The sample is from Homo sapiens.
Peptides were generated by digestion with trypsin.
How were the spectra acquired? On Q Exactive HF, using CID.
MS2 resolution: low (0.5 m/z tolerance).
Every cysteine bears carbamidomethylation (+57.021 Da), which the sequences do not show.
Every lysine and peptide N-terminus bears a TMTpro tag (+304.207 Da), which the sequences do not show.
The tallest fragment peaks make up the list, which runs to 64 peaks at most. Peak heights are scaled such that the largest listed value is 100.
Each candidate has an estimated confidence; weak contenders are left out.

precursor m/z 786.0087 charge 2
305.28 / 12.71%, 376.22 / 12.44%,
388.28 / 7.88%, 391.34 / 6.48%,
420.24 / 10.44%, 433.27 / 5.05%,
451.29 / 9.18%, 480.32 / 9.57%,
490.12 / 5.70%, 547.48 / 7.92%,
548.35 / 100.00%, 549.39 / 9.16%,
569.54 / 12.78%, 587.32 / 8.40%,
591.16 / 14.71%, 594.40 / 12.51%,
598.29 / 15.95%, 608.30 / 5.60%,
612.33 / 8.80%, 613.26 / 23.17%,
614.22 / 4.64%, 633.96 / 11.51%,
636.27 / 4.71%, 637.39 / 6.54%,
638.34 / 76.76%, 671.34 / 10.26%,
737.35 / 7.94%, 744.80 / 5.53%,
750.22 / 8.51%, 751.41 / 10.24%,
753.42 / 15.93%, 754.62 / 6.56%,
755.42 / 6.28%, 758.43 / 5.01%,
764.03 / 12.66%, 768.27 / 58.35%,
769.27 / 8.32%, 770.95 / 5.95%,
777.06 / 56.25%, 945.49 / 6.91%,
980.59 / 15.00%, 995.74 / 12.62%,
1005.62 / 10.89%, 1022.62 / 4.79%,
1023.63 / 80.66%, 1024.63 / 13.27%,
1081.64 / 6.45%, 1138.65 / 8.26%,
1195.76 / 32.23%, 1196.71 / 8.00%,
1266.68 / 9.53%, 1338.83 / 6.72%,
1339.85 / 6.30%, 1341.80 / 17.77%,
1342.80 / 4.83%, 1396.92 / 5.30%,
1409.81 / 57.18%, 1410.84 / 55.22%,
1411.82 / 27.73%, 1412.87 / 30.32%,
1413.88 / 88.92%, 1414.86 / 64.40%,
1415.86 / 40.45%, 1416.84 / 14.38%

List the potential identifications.
1. AGGTKPK, 0.99

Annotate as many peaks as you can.
| m/z | ion |
|---|---|
| 376.22 | b1+ |
| 451.29 | y1+ |
| 548.35 | y2+ |
| 549.39 | y2+ 13C |
| 598.29 | y6++ |
| 777.06 | p-H2O++ |
| 980.59 | y3+ |
| 1005.62 | b5-H2O+ |
| 1023.63 | b5+ |
| 1024.63 | b5+ 13C |
| 1081.64 | y4+ |
| 1138.65 | y5+ |
| 1195.76 | y6+ |
| 1196.71 | y6+ 13C |

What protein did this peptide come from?
Histone H1.2 (H1-2, P16403), residues 123 to 129.

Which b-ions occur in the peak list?
b1 and b5.